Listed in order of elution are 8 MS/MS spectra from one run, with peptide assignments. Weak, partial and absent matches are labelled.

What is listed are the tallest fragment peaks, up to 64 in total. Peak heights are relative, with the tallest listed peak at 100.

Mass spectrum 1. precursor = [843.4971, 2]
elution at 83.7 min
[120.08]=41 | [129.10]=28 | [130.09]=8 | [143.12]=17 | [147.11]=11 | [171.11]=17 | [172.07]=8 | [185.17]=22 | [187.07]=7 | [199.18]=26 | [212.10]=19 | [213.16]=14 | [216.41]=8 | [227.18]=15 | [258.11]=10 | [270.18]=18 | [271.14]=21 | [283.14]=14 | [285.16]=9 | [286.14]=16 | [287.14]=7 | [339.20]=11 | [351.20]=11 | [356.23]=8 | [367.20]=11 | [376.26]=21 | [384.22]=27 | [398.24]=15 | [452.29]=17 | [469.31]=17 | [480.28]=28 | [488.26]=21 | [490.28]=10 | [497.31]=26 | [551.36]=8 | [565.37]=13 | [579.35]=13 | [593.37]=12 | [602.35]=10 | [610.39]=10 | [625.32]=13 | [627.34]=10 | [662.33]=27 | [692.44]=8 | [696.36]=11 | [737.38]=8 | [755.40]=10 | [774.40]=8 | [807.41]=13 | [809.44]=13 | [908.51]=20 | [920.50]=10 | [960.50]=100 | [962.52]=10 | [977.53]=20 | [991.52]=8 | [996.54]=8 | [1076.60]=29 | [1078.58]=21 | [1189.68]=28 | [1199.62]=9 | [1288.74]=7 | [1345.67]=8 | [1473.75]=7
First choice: T(-18.01)TAKLIVEGAVVEFVK
Chance of being right: 20%
Not ruled out: TT(-18.01)AKLIVEGAVVEFVK (confidence 20%)
Annotation (top candidate):
ion	m/z
immonium F	120.08
y1-H2O	129.10
y1-NH3	130.09
y1	147.11
EGA internal	258.11
AVV internal	270.18
VEG internal	286.14
a4	356.23
b4-NH3	367.20
b4	384.22
a5	469.31
b5-NH3	480.28
b5	497.31
b6-NH3	593.37
b6	610.39
b7-NH3	692.44
y9-NH3	960.50
y9	977.53
y10	1076.60
y11	1189.68

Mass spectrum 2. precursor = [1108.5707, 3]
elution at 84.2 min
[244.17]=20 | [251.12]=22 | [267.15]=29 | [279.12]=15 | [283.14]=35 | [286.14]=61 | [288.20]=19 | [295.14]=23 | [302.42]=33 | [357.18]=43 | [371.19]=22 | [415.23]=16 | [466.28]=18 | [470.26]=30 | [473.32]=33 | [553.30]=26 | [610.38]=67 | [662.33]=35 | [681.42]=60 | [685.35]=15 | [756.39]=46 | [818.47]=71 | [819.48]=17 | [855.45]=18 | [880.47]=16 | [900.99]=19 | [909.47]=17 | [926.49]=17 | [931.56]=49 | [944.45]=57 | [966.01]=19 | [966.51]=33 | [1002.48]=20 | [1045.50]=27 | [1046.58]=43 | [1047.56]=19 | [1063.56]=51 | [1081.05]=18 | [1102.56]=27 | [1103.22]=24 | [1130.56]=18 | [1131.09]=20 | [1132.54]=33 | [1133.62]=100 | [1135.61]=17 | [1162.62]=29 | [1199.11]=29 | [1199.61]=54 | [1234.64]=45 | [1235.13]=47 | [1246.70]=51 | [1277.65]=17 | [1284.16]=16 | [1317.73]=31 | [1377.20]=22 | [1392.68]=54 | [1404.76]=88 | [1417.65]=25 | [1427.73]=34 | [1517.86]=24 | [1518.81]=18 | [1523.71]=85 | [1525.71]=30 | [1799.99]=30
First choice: VADALTNAVAHVDDMPNALSALSDLHAHK(+58.01)LR
Chance of being right: 65%
Annotation:
ion	m/z
PNA internal	283.14
b3	286.14
y2	288.20
b4	357.18
ADAL internal	371.19
b5	470.26
b6-H2O	553.30
b7	685.35
b8	756.39
b9	855.45
y16²⁺	900.99
b10-NH3	909.47
b10	926.49
y17²⁺	966.51
y8	1047.56
b11	1063.56
precursor-H2O³⁺	1102.56
b23-NH3²⁺	1130.56
y20²⁺	1131.09
b12	1162.62
y21²⁺	1199.61
y22²⁺	1235.13
b13	1277.65
y25²⁺	1377.20
b14	1392.68
y26²⁺	1427.73
y13	1518.81
b15	1523.71

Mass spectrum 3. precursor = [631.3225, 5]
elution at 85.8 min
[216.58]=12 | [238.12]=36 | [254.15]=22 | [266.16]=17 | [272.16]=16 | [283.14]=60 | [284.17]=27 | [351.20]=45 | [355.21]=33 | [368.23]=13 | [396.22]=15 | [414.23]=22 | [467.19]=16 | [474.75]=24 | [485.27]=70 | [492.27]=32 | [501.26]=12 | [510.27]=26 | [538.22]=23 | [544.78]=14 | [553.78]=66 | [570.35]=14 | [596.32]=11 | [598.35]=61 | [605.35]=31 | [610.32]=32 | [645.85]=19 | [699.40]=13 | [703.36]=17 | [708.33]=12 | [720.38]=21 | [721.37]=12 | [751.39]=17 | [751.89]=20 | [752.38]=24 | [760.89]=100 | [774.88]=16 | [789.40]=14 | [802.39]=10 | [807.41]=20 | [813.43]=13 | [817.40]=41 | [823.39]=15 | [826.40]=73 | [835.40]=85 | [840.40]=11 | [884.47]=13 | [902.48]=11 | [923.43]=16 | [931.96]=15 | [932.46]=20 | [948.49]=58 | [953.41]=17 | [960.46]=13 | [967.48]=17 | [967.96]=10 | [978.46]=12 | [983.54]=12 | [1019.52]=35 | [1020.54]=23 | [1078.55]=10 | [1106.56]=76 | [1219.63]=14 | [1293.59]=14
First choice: KVADALTNAVAHVDDMPNALSALS(+27.99)DLHAHK
Chance of being right: 90%
Monoisotopic mass: 3151.5720 Da; Precursor error: +1.3 ppm; Backbone bonds with an ion: 21 of 29; Protein's organism: Homo sapiens
Annotation:
ion	m/z
ALS-H2O internal	254.15
y2-H2O	266.16
ALS internal	272.16
PNA internal	283.14
y2	284.17
y3	355.21
b4-H2O	396.22
b4	414.23
HVDD internal	467.19
y8²⁺	474.75
b5	485.27
y4	492.27
y14³⁺	501.26
y9²⁺	510.27
y10-H2O²⁺	544.78
y10²⁺	553.78
b12²⁺	596.32
b6	598.35
y5	605.35
y11²⁺	610.32
y12²⁺	645.85
b7	699.40
b14²⁺	703.36
y6	720.38
y14²⁺	751.39
b15-H2O²⁺	751.89
b15-NH3²⁺	752.38
b15²⁺	760.89
y7-H2O	817.40
b16²⁺	826.40
y7	835.40
b9	884.47
b18-NH3²⁺	923.43
b18²⁺	931.96
b18²⁺ isotope	932.46
y8	948.49
b19²⁺	967.48
b10	983.54
y9	1019.52
y10	1106.56
y11	1219.63

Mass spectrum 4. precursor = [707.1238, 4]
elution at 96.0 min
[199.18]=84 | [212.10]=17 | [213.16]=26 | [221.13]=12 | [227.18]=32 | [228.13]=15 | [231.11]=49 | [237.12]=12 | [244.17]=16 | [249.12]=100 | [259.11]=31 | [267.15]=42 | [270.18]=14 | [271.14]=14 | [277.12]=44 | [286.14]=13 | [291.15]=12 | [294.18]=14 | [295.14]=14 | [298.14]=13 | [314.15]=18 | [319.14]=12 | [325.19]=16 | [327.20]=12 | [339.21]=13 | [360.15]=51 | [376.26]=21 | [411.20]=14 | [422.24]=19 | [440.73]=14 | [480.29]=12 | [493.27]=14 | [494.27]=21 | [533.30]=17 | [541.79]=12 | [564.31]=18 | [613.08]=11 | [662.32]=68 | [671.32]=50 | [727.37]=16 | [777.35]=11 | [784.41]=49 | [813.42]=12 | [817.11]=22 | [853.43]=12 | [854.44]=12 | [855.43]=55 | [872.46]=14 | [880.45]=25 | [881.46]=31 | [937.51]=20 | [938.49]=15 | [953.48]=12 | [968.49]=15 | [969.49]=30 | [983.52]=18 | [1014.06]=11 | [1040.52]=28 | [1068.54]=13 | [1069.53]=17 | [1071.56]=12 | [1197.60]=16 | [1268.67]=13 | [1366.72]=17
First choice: EFTPPVQAAYQKVVAGVANALAH(+15.99)KYH
Chance of being right: 35%
Annotation:
ion	m/z
VAG internal	228.13
a2	249.12
b2-H2O	259.11
VVA internal	270.18
QAA internal	271.14
b2	277.12
y2	319.14
PVQ internal	325.19
b3-H2O	360.15
PPVQ internal	422.24
PPVQA internal	493.27
PPVQAA internal	564.31
y5	671.32
y6	784.41
y7	855.43
y8	969.49
y19²⁺	1014.06
y9	1040.52
y13	1366.72

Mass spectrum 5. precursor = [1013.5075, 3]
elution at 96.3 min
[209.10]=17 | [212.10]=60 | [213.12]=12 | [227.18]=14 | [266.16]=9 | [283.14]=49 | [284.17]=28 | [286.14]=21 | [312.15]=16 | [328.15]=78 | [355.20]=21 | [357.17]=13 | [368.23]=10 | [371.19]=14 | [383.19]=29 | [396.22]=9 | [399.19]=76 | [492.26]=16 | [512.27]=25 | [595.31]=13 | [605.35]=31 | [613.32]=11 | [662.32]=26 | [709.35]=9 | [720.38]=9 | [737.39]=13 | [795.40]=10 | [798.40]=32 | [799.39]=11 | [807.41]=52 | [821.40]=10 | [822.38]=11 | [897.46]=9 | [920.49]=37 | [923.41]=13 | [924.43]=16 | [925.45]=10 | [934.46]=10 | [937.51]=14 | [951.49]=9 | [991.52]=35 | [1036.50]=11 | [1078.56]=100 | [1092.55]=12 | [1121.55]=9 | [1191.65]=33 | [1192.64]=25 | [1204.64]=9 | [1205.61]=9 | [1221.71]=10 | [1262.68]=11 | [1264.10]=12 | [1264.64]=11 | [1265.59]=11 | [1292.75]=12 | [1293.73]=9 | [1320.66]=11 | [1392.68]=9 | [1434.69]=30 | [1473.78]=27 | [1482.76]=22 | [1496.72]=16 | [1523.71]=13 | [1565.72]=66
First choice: (+42.01)-VADALTNAVAHVDDMPNALSALSDLHAHK
Chance of being right: 90%
Monoisotopic mass: 3037.4927 Da; Precursor error: +2.6 ppm; Backbone bonds with an ion: 21 of 28; Protein's organism: Homo sapiens
Annotation:
ion	m/z
AH internal	209.10
PN internal	212.10
b2	213.12
y2-H2O	266.16
PNA internal	283.14
y2	284.17
b3	328.15
y3	355.20
a4	371.19
PNAL internal	396.22
b4	399.19
y4	492.26
b5	512.27
b6-H2O	595.31
y5	605.35
b6	613.32
b7-H2O	709.35
y6	720.38
y14²⁺	737.39
b8	798.40
y7	807.41
b9	897.46
y8	920.49
b18²⁺	924.43
b10-NH3	951.49
y9	991.52
y10	1078.56
y11	1191.65
b12	1204.64
y12	1262.68
y24²⁺	1264.10
b25-NH3²⁺	1265.59
y25²⁺	1320.66
b14	1434.69
y14	1473.78
b15	1565.72

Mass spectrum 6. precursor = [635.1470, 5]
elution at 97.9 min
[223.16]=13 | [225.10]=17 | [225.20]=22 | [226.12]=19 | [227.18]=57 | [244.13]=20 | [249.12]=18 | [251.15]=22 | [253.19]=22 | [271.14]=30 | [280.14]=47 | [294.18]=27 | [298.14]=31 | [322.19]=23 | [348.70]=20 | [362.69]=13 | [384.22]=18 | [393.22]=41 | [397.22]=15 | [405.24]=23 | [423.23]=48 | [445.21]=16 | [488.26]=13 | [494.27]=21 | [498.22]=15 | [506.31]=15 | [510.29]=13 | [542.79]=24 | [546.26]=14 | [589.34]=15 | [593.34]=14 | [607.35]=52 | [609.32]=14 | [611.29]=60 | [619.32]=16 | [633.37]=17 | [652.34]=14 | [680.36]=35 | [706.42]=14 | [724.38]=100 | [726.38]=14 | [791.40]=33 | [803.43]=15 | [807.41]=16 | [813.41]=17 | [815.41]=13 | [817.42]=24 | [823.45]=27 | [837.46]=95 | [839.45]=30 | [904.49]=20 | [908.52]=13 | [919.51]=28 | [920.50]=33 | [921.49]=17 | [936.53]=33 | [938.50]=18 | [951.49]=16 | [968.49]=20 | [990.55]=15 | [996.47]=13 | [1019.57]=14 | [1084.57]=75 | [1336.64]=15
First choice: LLSHC(+57.02)LLVTLAAHLPAEFTPAVHASLDKF
Chance of being right: 90%
Monoisotopic mass: 3170.6951 Da; Precursor error: +1.1 ppm; Backbone bonds with an ion: 13 of 28; Protein's organism: Homo sapiens; Peptide ends: one end was not made by the enzyme
Annotation:
ion	m/z
b2	227.18
AAH internal	280.14
y2	294.18
PAE internal	298.14
AHL internal	322.19
b6²⁺	362.69
LAAH internal	393.22
PAEF internal	445.21
y9²⁺	494.27
LSHC(+57.02) internal	498.22
b9-H2O²⁺	510.29
y10²⁺	542.79
y5	609.32
b5	611.29
y6	680.36
b6	724.38
y15²⁺	815.41
y7	817.42
b7	837.46
b17²⁺	920.50
b8	936.53
b9-H2O	1019.57
y10	1084.57

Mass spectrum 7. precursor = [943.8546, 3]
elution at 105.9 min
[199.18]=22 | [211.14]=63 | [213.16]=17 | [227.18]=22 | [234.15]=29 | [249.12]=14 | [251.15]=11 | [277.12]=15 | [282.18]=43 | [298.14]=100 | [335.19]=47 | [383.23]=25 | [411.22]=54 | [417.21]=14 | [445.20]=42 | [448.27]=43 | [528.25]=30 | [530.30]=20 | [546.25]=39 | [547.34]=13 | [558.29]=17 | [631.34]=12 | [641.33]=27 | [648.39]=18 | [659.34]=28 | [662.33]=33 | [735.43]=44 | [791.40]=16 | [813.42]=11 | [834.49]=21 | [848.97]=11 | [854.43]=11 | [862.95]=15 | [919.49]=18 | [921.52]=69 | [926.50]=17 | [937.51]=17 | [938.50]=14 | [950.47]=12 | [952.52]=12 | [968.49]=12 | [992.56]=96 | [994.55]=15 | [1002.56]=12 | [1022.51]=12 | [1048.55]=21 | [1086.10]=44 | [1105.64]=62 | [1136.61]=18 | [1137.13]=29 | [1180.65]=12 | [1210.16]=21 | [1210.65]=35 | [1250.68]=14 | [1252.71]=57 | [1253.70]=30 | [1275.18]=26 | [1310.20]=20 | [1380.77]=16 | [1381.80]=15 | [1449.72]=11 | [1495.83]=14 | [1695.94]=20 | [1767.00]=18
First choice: LPAEFTPAVHASLDKFLASVSTVLTSK
Chance of being right: 99%
Monoisotopic mass: 2828.5324 Da; Precursor error: +3.4 ppm; Backbone bonds with an ion: 21 of 26; Protein's organism: Homo sapiens; Peptide ends: one end was not made by the enzyme
Annotation:
ion	m/z
b2	211.14
y2	234.15
FT internal	249.12
EF internal	277.12
b3	282.18
PAE internal	298.14
y3	335.19
a4	383.23
b4	411.22
FTPA internal	417.21
PAEF internal	445.20
y4	448.27
a5	530.30
PAEFT internal	546.25
y5	547.34
b5	558.29
a6	631.34
b6-H2O	641.33
y6	648.39
b6	659.34
y7	735.43
y8	834.49
b16-NH3²⁺	854.43
b16²⁺	862.95
b17²⁺	919.49
y9	921.52
b9	926.50
y18²⁺	952.52
y10	992.56
y21²⁺	1086.10
y11	1105.64
y22²⁺	1136.61
y23²⁺	1210.16
y12	1252.71
y25²⁺	1310.20
b14	1449.72
y14	1495.83
y16	1695.94
y17	1767.00

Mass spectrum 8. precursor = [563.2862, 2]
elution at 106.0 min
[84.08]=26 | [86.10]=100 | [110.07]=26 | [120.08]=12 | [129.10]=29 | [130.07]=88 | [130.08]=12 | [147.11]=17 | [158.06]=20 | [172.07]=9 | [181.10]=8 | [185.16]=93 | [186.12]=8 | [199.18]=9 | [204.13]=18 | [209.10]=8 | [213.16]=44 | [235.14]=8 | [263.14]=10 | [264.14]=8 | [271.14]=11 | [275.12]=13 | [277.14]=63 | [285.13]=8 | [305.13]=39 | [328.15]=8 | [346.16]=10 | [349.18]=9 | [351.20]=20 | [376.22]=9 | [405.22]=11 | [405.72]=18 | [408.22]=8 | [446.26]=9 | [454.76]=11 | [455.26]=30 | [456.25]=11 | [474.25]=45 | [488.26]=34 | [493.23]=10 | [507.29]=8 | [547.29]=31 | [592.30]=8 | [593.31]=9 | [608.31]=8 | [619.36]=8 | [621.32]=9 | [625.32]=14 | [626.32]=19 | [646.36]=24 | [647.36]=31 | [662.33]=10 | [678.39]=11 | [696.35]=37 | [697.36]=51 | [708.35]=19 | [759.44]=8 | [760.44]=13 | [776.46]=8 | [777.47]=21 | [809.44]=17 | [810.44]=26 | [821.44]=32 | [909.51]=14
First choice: unidentified

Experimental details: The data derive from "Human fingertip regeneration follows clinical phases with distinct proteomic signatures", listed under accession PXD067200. Sample species: Homo sapiens. Human fingertip amputations were treated with a silicone finger cap with a reservoir from which wound fluid was collected at regular intervals during regeneration. Wound fluid proteomes were profiled by gel-based LC-MS/MS to characterize four clinically defined regeneration phases (coagulation, hypergranulation, proliferation, epithelialization). Each wound fluid sample was separated on a gel and cut into several regions that were measured separately. Wound fluid proteins separated by gel; gel regions excised, reduced, alkylated, in-gel trypsin digested; retention time peptide standards spiked; nano-LC with trap column, 90 min gradient; Q Exactive HF data-dependent acquisition, label-free. Recorded for this sample: material: wound fluid; clinical group: fingertip amputation wound; treatment: silicone finger cap. Protein digestion was performed with trypsin. The instrument was Q Exactive HF.